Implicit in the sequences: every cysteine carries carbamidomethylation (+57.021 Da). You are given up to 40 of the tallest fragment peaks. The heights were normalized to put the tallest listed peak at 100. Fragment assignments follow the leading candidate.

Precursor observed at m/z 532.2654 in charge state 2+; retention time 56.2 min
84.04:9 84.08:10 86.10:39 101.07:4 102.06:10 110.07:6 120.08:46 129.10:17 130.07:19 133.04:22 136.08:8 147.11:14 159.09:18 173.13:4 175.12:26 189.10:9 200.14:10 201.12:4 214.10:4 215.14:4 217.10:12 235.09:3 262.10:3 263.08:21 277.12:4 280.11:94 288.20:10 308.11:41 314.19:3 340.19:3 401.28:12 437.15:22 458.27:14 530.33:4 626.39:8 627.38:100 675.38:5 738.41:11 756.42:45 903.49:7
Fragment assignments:
175.12 y1 +R
288.20 y2 +L
401.28 y3 +L
530.33 y4 +Q[+0.9840]
627.38 y5 +P
314.19 y5^2
756.42 y6 +E
903.49 y7 +F
308.11 b2 +CF
437.15 b3 +E
738.41 y6-18
133.04 a1
280.11 a2
277.12 internal FE
340.19 internal PQ[+0.9840]L
84.04 imm. E-18
86.10 imm. L/I
102.06 imm. E
120.08 imm. F
Best match: CFEPQ[+0.9840]LLR (99%)
Mods: deamidation on Q5
Elemental formula: C47H74N12O14S
Theoretical neutral mass: 1062.5168 Da
Mass error: -0.5 ppm
Matched intensity: 72%
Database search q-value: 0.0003
Species: Homo sapiens
Residues whose order the peaks leave open: none

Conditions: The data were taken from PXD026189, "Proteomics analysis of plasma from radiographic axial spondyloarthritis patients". The sample is from Homo sapiens. The sample: material: depleted plasma; treatment: adalimumab; clinical group: axial spondyloarthritis, non-responder. The peptides come from proteins digested with trypsin. Data acquired on Q Exactive HF.